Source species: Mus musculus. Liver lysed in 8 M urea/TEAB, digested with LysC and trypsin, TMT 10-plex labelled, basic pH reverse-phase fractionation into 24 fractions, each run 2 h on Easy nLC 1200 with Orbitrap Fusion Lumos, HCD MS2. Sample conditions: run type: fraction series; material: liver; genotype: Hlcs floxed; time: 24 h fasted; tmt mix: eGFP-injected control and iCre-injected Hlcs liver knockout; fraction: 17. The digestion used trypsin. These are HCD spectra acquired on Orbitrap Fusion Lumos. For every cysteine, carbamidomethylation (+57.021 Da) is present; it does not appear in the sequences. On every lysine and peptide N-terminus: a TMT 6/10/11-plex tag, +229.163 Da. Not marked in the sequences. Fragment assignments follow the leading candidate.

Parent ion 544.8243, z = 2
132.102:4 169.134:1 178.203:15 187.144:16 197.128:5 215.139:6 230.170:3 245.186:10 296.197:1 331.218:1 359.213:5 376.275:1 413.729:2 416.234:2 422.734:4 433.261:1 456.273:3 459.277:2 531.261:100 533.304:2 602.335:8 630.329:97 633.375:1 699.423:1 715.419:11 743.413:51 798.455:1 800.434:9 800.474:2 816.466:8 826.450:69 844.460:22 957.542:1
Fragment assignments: 132.102 y1; 187.144 LT-CO internal; 197.128 LT-H2O internal; 215.139 LT internal; 230.170 whole tag; 245.186 y2; 331.218 a1; 359.213 b1; 416.234 b2; 531.261 b3; 602.335 a4; 630.329 b4; 715.419 a5; 743.413 b5; 816.466 a6; 826.450 b6-H2O; 844.460 b6; 957.542 b7
Candidate peptides:
1. EGDVLTLL - very high, 99%
Modified residues: only the fixed ones
Formula: C46[13C]4H86N9[15N]O16
Calculated mass: 1087.6328 Da
Error: +1.2 ppm
Explained intensity: 90%
Termini: one end was not made by the enzyme
Order not shown by the fragments: none